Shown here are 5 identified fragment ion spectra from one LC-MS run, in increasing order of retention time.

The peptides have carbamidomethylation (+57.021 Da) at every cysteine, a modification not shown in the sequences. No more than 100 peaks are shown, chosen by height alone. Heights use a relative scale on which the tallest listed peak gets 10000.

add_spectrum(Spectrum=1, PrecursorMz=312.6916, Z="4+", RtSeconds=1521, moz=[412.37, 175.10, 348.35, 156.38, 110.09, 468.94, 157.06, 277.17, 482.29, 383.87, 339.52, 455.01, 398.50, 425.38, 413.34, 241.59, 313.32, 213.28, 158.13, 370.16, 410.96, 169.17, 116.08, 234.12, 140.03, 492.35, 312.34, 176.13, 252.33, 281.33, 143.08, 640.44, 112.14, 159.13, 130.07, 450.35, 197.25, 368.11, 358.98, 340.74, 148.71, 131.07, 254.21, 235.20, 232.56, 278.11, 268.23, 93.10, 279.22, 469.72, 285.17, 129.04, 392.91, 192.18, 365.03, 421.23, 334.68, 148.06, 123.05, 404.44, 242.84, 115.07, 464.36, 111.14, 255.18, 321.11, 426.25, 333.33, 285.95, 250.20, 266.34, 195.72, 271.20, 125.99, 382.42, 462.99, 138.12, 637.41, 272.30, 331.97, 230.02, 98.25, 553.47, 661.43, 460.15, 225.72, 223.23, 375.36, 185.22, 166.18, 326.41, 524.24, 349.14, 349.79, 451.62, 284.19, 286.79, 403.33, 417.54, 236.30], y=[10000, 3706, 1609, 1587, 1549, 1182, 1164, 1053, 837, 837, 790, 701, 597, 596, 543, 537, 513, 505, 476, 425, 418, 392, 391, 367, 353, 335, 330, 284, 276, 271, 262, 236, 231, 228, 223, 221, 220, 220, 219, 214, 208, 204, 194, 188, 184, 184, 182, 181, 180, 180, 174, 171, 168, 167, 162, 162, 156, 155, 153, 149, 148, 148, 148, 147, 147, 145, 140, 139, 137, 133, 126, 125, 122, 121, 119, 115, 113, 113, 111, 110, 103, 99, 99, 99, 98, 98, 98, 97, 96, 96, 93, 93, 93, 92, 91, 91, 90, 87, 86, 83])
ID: RRPVVSAGLHR, 0.99
Monoisotopic mass: 1246.7371 Da
Mass error: +0.2 ppm
Explained intensity: 49%
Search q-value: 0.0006
Source protein: NADH dehydrogenase [ubiquinone] 1 subunit C2 (NDUFC2, A0A4X1UCN9)
Taxon: Sus scrofa
Labelled peaks: 412.37 (b_8 2+), 175.10 (y_1), 348.35 (b_6 2+), 110.09 (H immonium), 277.17 (y_5 2+), 482.29 (y_4), 383.87 (b_7 2+), 425.38 (y_3), 492.35 (b_4-NH3), 640.44 (y_6), 426.25 (y_3 isotope)

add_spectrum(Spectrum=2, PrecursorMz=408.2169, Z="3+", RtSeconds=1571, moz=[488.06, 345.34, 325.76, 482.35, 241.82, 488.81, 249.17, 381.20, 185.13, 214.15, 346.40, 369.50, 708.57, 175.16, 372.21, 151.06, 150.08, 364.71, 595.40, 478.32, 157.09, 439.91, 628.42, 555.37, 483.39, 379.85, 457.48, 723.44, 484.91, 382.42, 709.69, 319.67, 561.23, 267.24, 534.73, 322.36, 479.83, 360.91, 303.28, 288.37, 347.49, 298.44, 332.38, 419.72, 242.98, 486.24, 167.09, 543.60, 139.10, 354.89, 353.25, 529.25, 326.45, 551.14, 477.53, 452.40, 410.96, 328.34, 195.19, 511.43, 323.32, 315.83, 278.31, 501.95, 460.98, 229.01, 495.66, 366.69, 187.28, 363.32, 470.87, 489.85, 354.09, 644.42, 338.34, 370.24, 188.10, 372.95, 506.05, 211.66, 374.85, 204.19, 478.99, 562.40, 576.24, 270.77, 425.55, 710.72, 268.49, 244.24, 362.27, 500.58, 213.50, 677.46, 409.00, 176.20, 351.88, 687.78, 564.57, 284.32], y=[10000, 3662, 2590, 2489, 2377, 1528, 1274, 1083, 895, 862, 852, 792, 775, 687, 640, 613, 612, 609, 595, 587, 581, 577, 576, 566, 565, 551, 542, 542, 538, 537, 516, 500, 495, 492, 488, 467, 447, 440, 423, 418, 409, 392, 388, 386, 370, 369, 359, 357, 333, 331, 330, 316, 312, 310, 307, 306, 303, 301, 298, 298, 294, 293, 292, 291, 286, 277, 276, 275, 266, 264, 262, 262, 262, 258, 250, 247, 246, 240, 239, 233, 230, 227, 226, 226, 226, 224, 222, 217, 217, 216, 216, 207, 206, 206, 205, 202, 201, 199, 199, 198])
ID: TM[+15.9949]HELIHGLR, 0.99
Monoisotopic mass: 1221.6288 Da
Mass error: +0.0 ppm
Explained intensity: 43%
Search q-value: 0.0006
Source protein: Profilin (PFN3, K4IWU4)
Taxon: Sus scrofa
Labelled peaks: 488.06 (y_8 2+), 345.34 (y_3), 325.76 (y_8 3+), 482.35 (y_4), 241.82 (y_4 2+), 249.17 (b_2), 708.57 (y_6), 175.16 (y_1), 595.40 (y_5), 628.42 (b_5), 483.39 (y_4 isotope)

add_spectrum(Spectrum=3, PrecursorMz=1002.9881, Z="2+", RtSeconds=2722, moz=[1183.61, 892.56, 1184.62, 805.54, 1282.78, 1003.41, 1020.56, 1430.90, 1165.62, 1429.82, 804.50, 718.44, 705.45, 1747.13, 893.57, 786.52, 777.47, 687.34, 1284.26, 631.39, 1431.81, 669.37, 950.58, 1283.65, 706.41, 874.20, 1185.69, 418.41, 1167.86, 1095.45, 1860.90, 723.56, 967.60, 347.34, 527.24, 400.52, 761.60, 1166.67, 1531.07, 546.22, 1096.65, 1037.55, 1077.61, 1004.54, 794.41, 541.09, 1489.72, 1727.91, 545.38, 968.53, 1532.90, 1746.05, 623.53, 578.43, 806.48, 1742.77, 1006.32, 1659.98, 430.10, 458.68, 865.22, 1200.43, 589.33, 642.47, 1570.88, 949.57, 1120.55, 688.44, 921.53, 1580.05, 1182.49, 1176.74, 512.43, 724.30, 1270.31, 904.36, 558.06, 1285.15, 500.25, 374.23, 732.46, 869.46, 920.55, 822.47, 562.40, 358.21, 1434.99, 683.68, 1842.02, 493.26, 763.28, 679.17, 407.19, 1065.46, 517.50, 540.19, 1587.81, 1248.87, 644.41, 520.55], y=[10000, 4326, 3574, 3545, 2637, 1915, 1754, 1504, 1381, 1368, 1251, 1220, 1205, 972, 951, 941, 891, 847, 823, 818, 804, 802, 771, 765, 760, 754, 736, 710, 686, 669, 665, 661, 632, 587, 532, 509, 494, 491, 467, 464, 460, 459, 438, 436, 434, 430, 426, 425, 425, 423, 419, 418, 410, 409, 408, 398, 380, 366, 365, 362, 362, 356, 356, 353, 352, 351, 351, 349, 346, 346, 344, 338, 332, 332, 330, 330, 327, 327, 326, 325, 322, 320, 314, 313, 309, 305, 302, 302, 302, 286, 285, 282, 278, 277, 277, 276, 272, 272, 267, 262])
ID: VCGGTTFVYQSSSNVATVK, 0.99
Monoisotopic mass: 2003.9622 Da
Mass error: -0.3 ppm
Explained intensity: 55%
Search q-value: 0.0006
Labelled peaks: 1183.61 (y_11), 892.56 (y_9), 1184.62 (y_11 isotope), 805.54 (y_8), 1282.78 (y_12), 1020.56 (y_10), 1430.90 (y_13 isotope), 1165.62 (y_11-H2O), 1429.82 (y_13), 804.50 (b_8-H2O), 718.44 (y_7), 705.45 (b_7-H2O), 893.57 (y_9 isotope), 631.39 (y_6), 1283.65 (y_12 isotope), 418.41 (y_4), 1095.45 (b_10-H2O), 347.34 (y_3), 794.41 (a_8), 1727.91 (y_17-H2O), 1746.05 (y_17), 806.48 (y_8 isotope), 1742.77 (b_17-NH3), 1182.49 (b_11-H2O), 374.23 (b_4), 822.47 (b_8), 517.50 (y_5), 1587.81 (b_15)

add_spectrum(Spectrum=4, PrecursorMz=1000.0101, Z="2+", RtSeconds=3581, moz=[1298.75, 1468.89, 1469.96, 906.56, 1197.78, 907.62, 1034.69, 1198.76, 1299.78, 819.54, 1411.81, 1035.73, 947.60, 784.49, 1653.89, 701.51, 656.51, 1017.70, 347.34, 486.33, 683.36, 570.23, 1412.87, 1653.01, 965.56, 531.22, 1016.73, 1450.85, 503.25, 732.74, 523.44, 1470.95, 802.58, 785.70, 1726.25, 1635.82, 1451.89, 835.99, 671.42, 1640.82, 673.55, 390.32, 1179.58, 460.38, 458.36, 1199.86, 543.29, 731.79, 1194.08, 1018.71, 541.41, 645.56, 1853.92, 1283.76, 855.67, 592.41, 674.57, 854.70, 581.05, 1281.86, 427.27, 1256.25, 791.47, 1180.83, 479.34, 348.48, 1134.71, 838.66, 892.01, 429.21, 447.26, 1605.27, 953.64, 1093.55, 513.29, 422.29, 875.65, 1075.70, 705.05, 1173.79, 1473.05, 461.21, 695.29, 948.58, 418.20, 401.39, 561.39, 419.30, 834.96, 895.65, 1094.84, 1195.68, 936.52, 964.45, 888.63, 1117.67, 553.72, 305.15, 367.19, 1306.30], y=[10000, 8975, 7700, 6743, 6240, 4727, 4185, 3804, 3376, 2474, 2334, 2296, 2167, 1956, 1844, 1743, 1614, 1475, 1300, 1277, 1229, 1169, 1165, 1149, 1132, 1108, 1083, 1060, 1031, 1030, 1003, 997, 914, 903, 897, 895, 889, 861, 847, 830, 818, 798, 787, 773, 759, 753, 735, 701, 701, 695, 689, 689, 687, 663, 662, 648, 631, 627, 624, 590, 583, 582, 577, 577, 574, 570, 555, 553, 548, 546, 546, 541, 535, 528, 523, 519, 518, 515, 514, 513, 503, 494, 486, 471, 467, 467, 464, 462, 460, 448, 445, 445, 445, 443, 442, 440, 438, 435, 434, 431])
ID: LCSGIGLTYQSSSNALSIK, 0.99
Monoisotopic mass: 1998.0092 Da
Mass error: -1.8 ppm
Explained intensity: 67%
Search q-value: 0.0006
Labelled peaks: 1298.75 (y_12), 1468.89 (y_14), 1469.96 (y_14 isotope), 906.56 (y_9), 1197.78 (y_11), 907.62 (y_9 isotope), 1034.69 (y_10), 1198.76 (y_11 isotope), 1299.78 (y_12 isotope), 819.54 (y_8), 1411.81 (y_13), 1035.73 (y_10 isotope), 947.60 (b_9-H2O), 784.49 (b_8-H2O), 701.51 (b_7), 1017.70 (y_10-NH3), 347.34 (y_3), 683.36 (b_7-H2O), 1412.87 (y_13 isotope), 1653.01 (b_16), 965.56 (b_9), 531.22 (b_5), 1016.73 (y_10-H2O), 1450.85 (y_14-H2O or b_14-H2O), 802.58 (b_8 or y_8-NH3), 1635.82 (b_16-NH3), 673.55 (a_7), 390.32 (a_4), 460.38 (y_4), 1018.71 (y_10-NH3 isotope), 645.56 (y_6), 1093.55 (b_10), 513.29 (b_5-H2O), 1075.70 (b_10-H2O), 948.58 (b_9-H2O isotope), 418.20 (b_4), 888.63 (y_9-H2O)

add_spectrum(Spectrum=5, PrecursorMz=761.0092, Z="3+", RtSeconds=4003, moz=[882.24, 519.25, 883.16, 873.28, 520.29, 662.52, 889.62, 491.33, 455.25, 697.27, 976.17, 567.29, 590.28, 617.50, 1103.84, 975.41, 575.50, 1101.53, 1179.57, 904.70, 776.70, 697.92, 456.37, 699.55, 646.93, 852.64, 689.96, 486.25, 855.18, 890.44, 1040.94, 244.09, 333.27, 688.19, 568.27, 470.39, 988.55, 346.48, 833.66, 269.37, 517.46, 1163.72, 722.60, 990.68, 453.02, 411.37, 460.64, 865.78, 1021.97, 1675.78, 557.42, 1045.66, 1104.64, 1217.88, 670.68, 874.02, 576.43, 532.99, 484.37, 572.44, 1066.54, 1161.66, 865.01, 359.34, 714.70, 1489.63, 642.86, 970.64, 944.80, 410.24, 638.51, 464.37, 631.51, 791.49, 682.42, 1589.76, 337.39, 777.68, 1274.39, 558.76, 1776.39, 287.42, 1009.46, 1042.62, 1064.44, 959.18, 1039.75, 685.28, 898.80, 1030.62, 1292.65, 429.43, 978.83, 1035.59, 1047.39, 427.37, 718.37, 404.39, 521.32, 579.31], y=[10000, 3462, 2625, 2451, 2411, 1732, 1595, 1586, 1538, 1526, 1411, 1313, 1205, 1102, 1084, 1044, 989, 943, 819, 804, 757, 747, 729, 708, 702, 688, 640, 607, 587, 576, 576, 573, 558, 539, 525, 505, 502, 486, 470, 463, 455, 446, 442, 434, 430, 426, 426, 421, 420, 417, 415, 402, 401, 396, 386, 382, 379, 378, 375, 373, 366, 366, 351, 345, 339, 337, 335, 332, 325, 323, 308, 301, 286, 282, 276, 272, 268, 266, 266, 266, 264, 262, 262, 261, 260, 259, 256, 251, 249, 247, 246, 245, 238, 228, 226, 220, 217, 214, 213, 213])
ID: GM[+15.9949]GAWPSWTLNCQNSDTLAR, 0.99
Monoisotopic mass: 2280.0052 Da
Mass error: +0.3 ppm
Explained intensity: 44%
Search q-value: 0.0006
Source protein: Lysozyme like 4 (LYZL4, A0A8D1GZ77)
Taxon: Sus scrofa
Labelled peaks: 882.24 (y_15 2+), 519.25 (b_5), 873.28 (y_15-H2O 2+), 662.52 (y_6), 889.62 (b_8), 491.33 (a_5), 697.27 (y_12 2+), 1103.84 (b_10 or y_19-H2O 2+), 975.41 (y_16 2+), 575.50 (y_5), 904.70 (y_8), 776.70 (y_7), 890.44 (b_8 isotope), 333.27 (b_4), 833.66 (y_14 2+), 990.68 (b_9), 460.64 (y_4), 1217.88 (b_11), 576.43 (y_5 isotope), 532.99 (y_9 2+), 777.68 (y_7 isotope)

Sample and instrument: The biological source of the sample is Sus scrofa domesticus. The study characterises the proteomes of boar epididymal spermatozoa, ejaculated spermatozoa and seminal plasma to identify seminal plasma proteins bound to ejaculated sperm. Pooled samples from several boars were separated by SDS-PAGE into 20 gel bands each, and each band was analysed by nanoLC-MS/MS, in technical triplicate for the sperm samples. Experimental condition: strain: Pietrain; material: ejaculated spermatozoa; health: mature fertile; fraction: gel band 18; extract: SDS extraction, SDS-PAGE in-gel tryptic digest. Enzyme used for proteolysis: trypsin. Acquisition: CID on LTQ Orbitrap Velos. Fragment tolerance: 0.5 m/z.